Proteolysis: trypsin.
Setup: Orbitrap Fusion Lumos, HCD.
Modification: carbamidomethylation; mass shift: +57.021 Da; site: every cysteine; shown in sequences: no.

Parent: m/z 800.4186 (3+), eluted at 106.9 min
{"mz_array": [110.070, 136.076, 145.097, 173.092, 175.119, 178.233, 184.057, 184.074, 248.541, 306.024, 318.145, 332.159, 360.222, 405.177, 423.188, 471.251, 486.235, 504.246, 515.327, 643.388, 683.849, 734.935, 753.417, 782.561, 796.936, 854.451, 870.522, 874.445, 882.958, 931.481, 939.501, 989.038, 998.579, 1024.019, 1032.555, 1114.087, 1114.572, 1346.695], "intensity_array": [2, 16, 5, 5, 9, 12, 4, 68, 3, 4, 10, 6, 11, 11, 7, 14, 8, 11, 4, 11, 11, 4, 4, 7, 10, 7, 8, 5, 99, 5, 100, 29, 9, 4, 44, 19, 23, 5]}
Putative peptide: unknown
Observed mass: 2398.234 Da